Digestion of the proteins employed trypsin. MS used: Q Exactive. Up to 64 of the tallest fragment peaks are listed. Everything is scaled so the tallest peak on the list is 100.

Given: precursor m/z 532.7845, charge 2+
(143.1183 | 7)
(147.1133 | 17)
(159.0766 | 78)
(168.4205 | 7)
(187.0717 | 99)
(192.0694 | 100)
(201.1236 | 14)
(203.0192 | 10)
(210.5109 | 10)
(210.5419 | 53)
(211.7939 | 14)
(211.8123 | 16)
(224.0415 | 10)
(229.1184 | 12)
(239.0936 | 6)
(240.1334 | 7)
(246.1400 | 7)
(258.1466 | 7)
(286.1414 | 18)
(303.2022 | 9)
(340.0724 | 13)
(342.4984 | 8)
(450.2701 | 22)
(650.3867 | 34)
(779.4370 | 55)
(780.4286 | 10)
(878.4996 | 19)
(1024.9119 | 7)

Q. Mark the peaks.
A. {"y1 +K": 147.1133, "y3 +GV": 303.2022, "y4 +F": 450.2701, "y6 +SI": 650.3867, "y7 +E": 779.4370, "y8 +V": 878.4996, "b2 +DA": 187.0717, "b3 +V": 286.1414, "a2": 159.0766, "a3": 258.1466, "internal SI": 201.1236, "internal VE": 229.1184}

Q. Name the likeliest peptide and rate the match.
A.
1. DAVESIFGVK (0.99)

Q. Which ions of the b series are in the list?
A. b2 and b3.